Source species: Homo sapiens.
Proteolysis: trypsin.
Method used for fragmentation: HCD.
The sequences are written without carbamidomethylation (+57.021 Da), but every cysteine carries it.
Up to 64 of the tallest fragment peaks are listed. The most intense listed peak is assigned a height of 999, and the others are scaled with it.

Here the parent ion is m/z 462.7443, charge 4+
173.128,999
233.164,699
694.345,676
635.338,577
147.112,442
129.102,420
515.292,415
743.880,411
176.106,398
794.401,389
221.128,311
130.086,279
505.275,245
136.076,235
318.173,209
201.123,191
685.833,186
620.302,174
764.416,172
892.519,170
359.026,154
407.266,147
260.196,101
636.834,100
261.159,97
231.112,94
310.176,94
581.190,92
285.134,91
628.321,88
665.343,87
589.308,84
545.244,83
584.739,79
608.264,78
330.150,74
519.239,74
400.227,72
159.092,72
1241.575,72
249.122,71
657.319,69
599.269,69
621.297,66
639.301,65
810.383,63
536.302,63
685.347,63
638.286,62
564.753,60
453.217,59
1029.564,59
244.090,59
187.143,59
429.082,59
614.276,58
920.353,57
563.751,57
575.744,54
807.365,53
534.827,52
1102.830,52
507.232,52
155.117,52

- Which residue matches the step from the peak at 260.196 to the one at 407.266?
  Observed 147.070, residue mass 147.068, matched to phenylalanine (F).

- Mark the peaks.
  147.112: y1; 260.196: y2; 407.266: y3; 536.302: y4; 665.343: y5; 764.416: y6; 892.519: y7; 1029.564: y8; 515.292: y8^2+; 636.834: y10^2+; 694.345: y11^2+; 743.880: y12^2+; 794.401: y13^2+; 261.159: b2; 129.102: y1-H2O; 130.086: y1-NH3; 628.321: y10-NH3^2+; 685.347: y11-H2O^2+; 685.833: y11-NH3^2+; 233.164: a2; 173.128: TV-CO internal; 201.123: TV internal; 221.128: FT-CO internal; 231.112: FT-H2O internal; 244.090: DQ internal; 249.122: FT internal

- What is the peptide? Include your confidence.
  IFTVDQDHKVEEFIK (0.99)